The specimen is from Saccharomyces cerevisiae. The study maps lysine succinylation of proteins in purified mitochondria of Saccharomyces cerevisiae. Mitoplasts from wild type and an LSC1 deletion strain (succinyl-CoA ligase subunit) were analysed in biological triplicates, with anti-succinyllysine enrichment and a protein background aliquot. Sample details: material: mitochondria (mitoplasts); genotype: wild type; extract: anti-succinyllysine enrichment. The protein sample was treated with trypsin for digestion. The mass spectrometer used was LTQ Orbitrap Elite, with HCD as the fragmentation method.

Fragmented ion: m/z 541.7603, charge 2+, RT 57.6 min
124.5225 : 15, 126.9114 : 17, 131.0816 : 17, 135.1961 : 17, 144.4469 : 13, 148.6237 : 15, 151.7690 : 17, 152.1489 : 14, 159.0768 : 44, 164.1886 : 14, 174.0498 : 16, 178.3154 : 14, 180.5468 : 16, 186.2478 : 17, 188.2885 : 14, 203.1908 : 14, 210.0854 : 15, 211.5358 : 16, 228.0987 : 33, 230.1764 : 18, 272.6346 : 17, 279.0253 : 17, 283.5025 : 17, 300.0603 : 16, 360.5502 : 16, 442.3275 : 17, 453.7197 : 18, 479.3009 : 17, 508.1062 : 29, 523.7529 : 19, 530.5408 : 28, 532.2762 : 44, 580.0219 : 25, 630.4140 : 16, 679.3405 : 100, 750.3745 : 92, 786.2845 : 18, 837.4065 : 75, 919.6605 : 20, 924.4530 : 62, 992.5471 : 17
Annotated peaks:
| m/z | ion |
|---|---|
| 532.2762 | y3 |
| 679.3405 | y4 |
| 750.3745 | y5 |
| 837.4065 | y6 |
| 924.4530 | y7 |
| 159.0768 | b2 |
| 453.7197 | y7-H2O++ |
| 228.0987 | b3-H2O |
| 131.0816 | a2 |
Possible peptides: {"GTSSAFEK(succ)R": 0.99}
Modified residues: succinylation on K8
Calculated monoisotopic mass: 1081.5040 Da
Precursor mass error: +1.9 ppm
Explained intensity: 47%
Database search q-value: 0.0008
Protein match: Small ribosomal subunit protein uS7m (RSM7, P47150)
Position in protein: 222-230
Taxon: Saccharomyces cerevisiae
Residues the ladder does not order: G1-T2, E7-R9